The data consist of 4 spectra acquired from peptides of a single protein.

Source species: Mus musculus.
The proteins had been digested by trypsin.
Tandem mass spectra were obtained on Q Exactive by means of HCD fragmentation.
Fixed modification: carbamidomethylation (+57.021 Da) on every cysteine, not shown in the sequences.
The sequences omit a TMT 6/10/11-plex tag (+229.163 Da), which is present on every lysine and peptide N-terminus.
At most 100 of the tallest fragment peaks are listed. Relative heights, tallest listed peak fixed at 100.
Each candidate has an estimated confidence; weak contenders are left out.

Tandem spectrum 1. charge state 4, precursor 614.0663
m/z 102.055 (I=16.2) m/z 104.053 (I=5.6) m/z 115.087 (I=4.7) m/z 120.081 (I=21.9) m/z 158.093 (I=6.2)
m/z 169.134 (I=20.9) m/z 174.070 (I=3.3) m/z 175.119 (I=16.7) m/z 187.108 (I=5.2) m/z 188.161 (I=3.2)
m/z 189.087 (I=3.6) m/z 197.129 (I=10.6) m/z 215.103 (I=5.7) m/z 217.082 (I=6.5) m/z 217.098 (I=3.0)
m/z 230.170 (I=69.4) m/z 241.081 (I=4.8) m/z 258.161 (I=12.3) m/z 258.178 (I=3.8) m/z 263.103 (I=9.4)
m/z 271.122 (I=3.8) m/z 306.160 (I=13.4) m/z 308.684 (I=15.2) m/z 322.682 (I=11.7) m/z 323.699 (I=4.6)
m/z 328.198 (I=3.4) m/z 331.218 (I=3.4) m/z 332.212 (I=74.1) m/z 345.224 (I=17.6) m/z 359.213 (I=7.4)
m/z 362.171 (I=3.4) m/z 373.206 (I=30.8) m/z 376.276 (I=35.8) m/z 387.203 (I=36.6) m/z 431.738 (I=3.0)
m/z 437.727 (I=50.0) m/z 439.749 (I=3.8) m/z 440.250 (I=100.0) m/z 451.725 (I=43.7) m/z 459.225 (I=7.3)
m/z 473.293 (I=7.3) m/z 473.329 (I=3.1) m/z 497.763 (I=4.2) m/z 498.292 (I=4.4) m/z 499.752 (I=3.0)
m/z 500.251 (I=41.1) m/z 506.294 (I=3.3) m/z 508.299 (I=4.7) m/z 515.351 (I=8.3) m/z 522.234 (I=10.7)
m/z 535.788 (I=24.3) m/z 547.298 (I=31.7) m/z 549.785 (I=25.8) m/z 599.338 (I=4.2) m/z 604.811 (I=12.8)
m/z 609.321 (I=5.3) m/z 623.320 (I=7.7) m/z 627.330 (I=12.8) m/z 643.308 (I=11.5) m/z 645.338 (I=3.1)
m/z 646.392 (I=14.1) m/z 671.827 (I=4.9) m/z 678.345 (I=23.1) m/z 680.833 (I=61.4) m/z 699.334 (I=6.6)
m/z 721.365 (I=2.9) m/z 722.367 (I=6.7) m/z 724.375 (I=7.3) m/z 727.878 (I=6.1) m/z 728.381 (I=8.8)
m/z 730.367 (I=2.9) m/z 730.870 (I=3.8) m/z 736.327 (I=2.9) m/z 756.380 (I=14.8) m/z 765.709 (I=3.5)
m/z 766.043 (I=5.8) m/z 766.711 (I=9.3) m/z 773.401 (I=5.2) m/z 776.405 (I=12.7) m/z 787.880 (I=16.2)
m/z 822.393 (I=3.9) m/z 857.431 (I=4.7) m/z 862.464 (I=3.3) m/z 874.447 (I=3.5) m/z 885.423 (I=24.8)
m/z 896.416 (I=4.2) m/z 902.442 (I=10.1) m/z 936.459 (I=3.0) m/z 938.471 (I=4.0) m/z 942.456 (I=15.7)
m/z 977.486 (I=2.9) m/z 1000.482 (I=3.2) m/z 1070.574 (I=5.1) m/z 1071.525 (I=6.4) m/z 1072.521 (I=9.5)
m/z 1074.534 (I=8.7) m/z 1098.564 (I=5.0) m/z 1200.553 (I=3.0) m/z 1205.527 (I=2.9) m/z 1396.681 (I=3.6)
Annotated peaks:
| m/z | ion |
|---|---|
| 376.276 | y1+ |
| 332.212 | y3++ |
| 440.250 | y5++ |
| 497.763 | y6++ |
| 547.298 | y7++ |
| 604.811 | y8++ |
| 678.345 | y9++ |
| 727.878 | y10++ |
| 776.405 | y11++ |
| 359.213 | b1+ |
| 258.161 | b2++ |
| 322.682 | b3++ |
| 773.401 | b4+ |
| 387.203 | b4++ |
| 902.442 | b5+ |
| 451.725 | b5++ |
| 500.251 | b6++ |
| 1098.564 | b7+ |
| 549.785 | b7++ |
| 623.320 | b8++ |
| 680.833 | b9++ |
| 730.367 | b10++ |
| 787.880 | b11++ |
| 515.351 | y2-NH3+ |
| 258.178 | y2-NH3++ |
| 646.392 | y3-NH3+ |
| 323.699 | y3-NH3++ |
| 862.464 | y5-NH3+ |
| 431.738 | y5-NH3++ |
| 977.486 | y6-NH3+ |
| 498.292 | b2-NH3+ |
| 627.330 | b3-NH3+ |
| 756.380 | b4-NH3+ |
| 885.423 | b5-NH3+ |
| 671.827 | b9-H2O++ |
| 721.365 | b10-H2O++ |
| 822.393 | b12-H2O++ |
| 331.218 | a1+ |
| 874.447 | a5+ |
| 1070.574 | a7+ |
| 169.134 | int PV-CO |
| 187.108 | int DV-CO |
| 189.087 | int SE-CO |
| 197.129 | int PV |
| 215.103 | int DV |
| 217.082 | int SE |
| 263.103 | int FD |
| 362.171 | int VFD |
| 459.225 | int PVFD |
| 102.055 | immonium E |
| 104.053 | immonium M |
| 120.081 | immonium F |
| 230.170 | intact tag |
| 728.381 | y10++ 13C |
| 730.870 | b10++ 13C |
Possible peptides:
1) EREEEPVFDVDSEMRK (0.99)

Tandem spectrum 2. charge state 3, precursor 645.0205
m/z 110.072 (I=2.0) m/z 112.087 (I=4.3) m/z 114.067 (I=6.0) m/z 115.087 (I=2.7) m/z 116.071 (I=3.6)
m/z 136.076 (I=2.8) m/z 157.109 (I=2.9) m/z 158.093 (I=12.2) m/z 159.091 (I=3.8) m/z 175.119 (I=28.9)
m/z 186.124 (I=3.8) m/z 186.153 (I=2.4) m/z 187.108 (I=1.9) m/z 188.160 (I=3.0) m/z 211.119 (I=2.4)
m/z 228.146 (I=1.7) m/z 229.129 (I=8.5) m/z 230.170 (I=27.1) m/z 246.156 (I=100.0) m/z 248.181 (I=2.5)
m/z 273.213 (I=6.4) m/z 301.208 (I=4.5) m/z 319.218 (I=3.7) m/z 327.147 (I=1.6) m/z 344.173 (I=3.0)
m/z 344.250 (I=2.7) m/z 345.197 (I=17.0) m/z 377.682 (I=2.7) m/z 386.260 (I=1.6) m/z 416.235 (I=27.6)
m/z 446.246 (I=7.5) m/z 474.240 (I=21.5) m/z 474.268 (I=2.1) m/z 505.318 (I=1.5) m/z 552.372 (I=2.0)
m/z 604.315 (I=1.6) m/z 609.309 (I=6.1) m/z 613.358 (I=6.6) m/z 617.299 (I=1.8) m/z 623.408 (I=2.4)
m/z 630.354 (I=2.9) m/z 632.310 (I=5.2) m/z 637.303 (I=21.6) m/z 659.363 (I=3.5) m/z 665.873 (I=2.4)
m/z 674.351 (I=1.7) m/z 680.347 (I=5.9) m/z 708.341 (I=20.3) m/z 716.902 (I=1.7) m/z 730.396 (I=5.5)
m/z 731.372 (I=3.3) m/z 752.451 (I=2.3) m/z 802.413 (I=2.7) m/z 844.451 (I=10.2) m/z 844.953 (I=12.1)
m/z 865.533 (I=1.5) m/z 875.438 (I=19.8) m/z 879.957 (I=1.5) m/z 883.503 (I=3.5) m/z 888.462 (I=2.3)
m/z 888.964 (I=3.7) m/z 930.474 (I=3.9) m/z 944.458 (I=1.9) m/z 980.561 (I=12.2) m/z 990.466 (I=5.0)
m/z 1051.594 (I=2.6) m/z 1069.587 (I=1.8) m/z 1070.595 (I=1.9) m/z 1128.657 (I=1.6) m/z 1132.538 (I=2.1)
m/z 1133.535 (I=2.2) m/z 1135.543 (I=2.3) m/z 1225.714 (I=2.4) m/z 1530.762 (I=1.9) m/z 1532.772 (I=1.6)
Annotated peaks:
| m/z | ion |
|---|---|
| 175.119 | y1+ |
| 246.156 | y2+ |
| 474.268 | y4+ |
| 674.351 | y6+ |
| 1128.657 | y8+ |
| 1225.714 | y9+ |
| 613.358 | y9++ |
| 345.197 | b1+ |
| 474.240 | b2+ |
| 637.303 | b3+ |
| 708.341 | b4+ |
| 630.354 | b7++ |
| 665.873 | b8++ |
| 730.396 | b9++ |
| 844.451 | b11++ |
| 157.109 | y1-H2O+ |
| 158.093 | y1-NH3+ |
| 228.146 | y2-H2O+ |
| 229.129 | y2-NH3+ |
| 446.246 | a2+ |
| 609.309 | a3+ |
| 680.347 | a4+ |
| 552.372 | int PPK |
| 623.408 | int APPK |
| 752.451 | int PPKAE |
| 865.533 | int PPKAEL |
| 883.503 | int PKAELD |
| 112.087 | immonium R-NH3 |
| 136.076 | immonium Y |
| 230.170 | intact tag |
| 844.953 | b11++ 13C |
Possible peptides:
1) DEYAPPKAELDAR (0.99)

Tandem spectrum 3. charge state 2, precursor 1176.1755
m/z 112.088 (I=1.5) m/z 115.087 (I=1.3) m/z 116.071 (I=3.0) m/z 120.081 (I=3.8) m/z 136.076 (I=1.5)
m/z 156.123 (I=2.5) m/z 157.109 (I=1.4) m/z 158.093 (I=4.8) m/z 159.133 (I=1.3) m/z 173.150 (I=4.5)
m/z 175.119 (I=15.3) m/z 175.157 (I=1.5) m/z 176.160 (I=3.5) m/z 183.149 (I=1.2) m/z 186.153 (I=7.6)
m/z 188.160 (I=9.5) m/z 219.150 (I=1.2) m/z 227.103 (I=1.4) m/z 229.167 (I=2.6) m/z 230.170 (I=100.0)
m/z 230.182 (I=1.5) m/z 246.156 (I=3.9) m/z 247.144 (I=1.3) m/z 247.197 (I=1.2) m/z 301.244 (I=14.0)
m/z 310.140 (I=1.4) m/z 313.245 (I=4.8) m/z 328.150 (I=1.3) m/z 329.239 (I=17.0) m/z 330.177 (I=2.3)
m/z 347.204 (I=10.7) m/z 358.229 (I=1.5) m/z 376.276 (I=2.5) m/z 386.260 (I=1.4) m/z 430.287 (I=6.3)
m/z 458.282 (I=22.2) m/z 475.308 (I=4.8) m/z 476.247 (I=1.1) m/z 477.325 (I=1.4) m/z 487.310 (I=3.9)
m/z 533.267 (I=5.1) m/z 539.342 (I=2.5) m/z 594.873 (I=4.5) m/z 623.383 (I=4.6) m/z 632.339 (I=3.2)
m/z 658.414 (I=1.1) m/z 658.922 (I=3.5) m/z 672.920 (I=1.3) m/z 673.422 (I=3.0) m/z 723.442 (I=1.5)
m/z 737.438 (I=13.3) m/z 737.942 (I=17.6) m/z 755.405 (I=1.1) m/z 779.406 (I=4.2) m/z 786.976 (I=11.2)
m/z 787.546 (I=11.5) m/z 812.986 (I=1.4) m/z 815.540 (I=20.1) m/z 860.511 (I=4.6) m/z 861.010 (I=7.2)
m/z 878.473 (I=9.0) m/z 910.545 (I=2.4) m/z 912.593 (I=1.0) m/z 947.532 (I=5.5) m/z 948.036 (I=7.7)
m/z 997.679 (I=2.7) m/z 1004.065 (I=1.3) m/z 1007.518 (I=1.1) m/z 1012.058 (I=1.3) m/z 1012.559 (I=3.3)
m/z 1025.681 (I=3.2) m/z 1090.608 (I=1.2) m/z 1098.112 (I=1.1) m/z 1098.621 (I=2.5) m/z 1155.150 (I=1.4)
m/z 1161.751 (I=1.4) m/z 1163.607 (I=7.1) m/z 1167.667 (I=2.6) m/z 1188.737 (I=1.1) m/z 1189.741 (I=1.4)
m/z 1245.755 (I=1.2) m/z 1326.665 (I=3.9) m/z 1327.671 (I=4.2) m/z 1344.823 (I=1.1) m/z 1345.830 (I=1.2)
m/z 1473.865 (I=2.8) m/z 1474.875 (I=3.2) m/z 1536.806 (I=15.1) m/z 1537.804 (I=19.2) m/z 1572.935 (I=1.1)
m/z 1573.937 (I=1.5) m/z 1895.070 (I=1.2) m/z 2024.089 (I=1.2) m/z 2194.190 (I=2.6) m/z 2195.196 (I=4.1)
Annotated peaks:
| m/z | ion |
|---|---|
| 175.119 | y1+ |
| 246.156 | y2+ |
| 347.204 | y3+ |
| 476.247 | y4+ |
| 533.267 | y5+ |
| 632.339 | y6+ |
| 779.406 | y7+ |
| 878.473 | y8+ |
| 1007.518 | y9+ |
| 1163.607 | y11+ |
| 1326.665 | y12+ |
| 1536.806 | y14+ |
| 947.532 | y15++ |
| 1012.058 | y16++ |
| 329.239 | b1+ |
| 458.282 | b2+ |
| 815.540 | b3+ |
| 912.593 | b4+ |
| 1025.681 | b5+ |
| 1188.737 | b6+ |
| 1245.755 | b7+ |
| 1344.823 | b8+ |
| 672.920 | b8++ |
| 1473.865 | b9+ |
| 737.438 | b9++ |
| 1572.935 | b10+ |
| 786.976 | b10++ |
| 860.511 | b11++ |
| 157.109 | y1-H2O+ |
| 158.093 | y1-NH3+ |
| 330.177 | y3-NH3+ |
| 301.244 | a1+ |
| 430.287 | a2+ |
| 787.546 | a3+ |
| 997.679 | a5+ |
| 1167.667 | precursor-NH3++ |
| 219.150 | int VF-CO |
| 247.144 | int VF |
| 487.310 | int EK |
| 112.088 | immonium R-NH3 |
| 120.081 | immonium F |
| 136.076 | immonium Y |
| 230.170 | intact tag |
| 737.942 | b9++ 13C |
| 861.010 | b11++ 13C |
| 948.036 | y15++ 13C |
| 1189.741 | b6+ 13C |
| 1327.671 | y12+ 13C |
| 1345.830 | b8+ 13C |
| 1474.875 | b9+ 13C |
| 1537.804 | y14+ 13C |
| 1573.937 | b10+ 13C |
Possible peptides:
1) VEKPLYGVEVFVGETAR (0.99)

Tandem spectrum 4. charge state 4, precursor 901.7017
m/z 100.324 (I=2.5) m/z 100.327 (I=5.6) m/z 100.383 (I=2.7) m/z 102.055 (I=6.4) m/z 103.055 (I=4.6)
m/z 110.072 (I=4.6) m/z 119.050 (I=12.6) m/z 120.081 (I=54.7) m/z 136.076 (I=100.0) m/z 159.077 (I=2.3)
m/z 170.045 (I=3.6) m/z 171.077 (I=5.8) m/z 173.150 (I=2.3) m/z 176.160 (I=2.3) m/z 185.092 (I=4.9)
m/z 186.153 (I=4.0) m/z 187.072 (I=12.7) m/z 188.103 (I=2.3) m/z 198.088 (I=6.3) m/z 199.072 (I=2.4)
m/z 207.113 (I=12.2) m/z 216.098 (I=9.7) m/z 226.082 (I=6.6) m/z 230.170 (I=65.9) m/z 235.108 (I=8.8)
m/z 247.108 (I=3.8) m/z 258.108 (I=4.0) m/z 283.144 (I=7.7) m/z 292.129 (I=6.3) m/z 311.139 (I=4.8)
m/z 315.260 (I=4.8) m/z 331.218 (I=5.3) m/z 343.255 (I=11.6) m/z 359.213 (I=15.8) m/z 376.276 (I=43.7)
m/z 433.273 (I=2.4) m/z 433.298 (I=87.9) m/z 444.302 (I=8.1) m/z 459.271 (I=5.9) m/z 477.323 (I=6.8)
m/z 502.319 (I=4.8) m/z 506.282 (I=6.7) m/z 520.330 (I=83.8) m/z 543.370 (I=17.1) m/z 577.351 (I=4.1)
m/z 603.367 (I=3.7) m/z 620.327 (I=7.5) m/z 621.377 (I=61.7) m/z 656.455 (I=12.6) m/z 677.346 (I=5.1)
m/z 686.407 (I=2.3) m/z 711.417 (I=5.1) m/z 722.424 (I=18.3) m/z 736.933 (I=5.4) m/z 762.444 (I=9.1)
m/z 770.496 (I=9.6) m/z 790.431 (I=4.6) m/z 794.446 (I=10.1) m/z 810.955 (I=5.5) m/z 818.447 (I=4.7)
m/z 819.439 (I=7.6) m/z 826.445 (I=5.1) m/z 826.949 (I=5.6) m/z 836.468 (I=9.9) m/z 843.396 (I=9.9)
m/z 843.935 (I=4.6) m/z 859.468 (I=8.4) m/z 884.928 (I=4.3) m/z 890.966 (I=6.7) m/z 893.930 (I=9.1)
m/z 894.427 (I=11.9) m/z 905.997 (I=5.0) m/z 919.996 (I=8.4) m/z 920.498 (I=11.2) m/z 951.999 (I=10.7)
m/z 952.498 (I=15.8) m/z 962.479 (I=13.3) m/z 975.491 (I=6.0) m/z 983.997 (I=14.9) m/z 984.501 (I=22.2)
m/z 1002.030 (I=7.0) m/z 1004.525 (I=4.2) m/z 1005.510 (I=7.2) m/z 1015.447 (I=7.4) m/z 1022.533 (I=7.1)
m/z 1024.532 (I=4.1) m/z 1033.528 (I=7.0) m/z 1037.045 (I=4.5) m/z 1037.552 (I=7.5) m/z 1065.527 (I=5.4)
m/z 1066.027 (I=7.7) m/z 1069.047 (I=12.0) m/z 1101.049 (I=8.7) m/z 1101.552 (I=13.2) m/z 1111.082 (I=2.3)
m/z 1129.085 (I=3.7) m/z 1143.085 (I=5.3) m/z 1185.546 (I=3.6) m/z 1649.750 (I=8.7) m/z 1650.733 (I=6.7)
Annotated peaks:
| m/z | ion |
|---|---|
| 376.276 | y1+ |
| 433.298 | y2+ |
| 520.330 | y3+ |
| 621.377 | y4+ |
| 722.424 | y5+ |
| 836.468 | y6+ |
| 1022.533 | y8+ |
| 343.255 | b1+ |
| 444.302 | b2+ |
| 543.370 | b3+ |
| 656.455 | b4+ |
| 770.496 | b5+ |
| 711.417 | b8++ |
| 826.445 | b10++ |
| 890.966 | b11++ |
| 983.997 | b13++ |
| 1065.527 | b14++ |
| 1101.049 | b15++ |
| 502.319 | y3-H2O+ |
| 603.367 | y4-H2O+ |
| 819.439 | y6-NH3+ |
| 1004.525 | y8-H2O+ |
| 1005.510 | y8-NH3+ |
| 975.491 | b13-NH3++ |
| 315.260 | a1+ |
| 159.077 | int EG-CO |
| 187.072 | int EG |
| 188.103 | int NT-CO |
| 198.088 | int NT-H2O |
| 207.113 | int YA-CO |
| 216.098 | int NT |
| 235.108 | int YA |
| 258.108 | int AGE |
| 283.144 | int FY-CO |
| 292.129 | int YAG |
| 311.139 | int FY |
| 620.327 | int M(+15.99)KD |
| 102.055 | immonium E |
| 120.081 | immonium F |
| 136.076 | immonium Y |
| 230.170 | intact tag |
| 826.949 | b10++ 13C |
| 984.501 | b13++ 13C |
| 1066.027 | b14++ 13C |
| 1101.552 | b15++ 13C |
Possible peptides:
1) LTVLNM(+15.99)M(+15.99)KDDEGEYAFYAGENTTSGK (0.99)

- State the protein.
  Titin (Ttn, A2ASS6).